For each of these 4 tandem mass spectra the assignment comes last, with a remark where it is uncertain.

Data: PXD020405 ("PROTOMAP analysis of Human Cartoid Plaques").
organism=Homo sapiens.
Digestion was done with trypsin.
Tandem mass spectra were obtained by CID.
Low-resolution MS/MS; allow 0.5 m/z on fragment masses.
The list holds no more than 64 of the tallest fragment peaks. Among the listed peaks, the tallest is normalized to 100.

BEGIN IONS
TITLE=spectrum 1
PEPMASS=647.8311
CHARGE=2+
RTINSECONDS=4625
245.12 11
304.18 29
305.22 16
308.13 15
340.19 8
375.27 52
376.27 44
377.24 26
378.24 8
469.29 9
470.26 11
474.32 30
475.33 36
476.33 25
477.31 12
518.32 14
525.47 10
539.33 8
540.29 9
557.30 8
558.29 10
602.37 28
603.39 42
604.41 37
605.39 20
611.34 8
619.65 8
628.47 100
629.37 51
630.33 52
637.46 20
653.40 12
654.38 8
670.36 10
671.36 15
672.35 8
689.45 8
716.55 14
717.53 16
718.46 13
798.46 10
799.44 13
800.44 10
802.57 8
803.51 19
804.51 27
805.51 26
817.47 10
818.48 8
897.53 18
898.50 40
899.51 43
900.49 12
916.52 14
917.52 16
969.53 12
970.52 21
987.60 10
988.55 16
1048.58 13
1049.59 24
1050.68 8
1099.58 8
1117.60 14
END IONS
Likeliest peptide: DKDEAC[Carbamidomethyl]VVLSR isolated at M+3
Confidence: 70%
Competing matches: none close
Precursor neutral mass: 1293.648 Da (M+3 peak)
Matched peaks: 245.12: y2-17; 375.27: y3; 470.26: b4-18; 474.32: y4; 637.46: parent-18^2+; 804.51: y7; 899.51: b8-18; 900.49: b8-18 iso1; 916.52: y8-17; 917.52: b8; 1048.58: y9; 1099.58: b10-18; 1117.60: b10

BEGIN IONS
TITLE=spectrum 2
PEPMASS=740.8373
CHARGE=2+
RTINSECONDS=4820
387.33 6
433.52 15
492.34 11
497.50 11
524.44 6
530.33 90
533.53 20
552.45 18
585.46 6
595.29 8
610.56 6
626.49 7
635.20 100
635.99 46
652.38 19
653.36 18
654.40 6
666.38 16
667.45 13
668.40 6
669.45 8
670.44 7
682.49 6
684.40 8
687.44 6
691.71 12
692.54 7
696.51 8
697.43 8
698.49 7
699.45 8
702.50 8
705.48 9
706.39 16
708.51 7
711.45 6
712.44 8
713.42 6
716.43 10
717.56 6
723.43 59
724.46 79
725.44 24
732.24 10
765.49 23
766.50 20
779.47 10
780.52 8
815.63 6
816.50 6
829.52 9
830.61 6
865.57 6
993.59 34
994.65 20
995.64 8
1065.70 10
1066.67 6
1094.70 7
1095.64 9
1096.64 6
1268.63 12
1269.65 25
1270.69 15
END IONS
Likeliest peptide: unidentified
Precursor neutral mass: 1479.660 Da

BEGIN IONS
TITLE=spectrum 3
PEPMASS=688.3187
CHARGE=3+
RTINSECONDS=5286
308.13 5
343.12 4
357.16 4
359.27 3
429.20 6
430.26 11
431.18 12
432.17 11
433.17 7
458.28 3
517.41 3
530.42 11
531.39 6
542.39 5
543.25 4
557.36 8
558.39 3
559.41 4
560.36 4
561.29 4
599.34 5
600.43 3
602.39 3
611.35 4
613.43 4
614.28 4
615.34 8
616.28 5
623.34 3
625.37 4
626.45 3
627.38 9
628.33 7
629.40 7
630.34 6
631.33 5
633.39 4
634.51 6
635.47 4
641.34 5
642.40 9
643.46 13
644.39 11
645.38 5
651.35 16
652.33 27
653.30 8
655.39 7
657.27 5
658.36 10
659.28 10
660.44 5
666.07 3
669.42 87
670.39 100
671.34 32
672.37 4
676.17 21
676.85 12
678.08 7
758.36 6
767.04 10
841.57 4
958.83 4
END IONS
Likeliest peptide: YTDYDSNSEEALPASGKSK isolated at M+1
Confidence: 50%
Competing matches: none close
Precursor neutral mass: 2061.934 Da (M+1 peak)
Matched peaks: 658.36: b5

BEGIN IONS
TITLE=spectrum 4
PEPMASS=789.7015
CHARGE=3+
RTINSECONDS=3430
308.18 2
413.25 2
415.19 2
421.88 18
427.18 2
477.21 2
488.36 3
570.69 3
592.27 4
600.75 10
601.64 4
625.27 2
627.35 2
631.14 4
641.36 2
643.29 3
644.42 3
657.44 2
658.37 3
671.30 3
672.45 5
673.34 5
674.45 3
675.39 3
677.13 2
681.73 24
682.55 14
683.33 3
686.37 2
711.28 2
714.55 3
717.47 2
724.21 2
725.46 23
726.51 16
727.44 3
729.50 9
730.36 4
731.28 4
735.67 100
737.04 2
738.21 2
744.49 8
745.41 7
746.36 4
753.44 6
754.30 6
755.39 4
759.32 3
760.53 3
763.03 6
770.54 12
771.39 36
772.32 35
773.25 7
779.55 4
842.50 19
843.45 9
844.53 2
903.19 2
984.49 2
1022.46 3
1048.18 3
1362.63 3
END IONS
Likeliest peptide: no reliable match
Precursor neutral mass: 2366.083 Da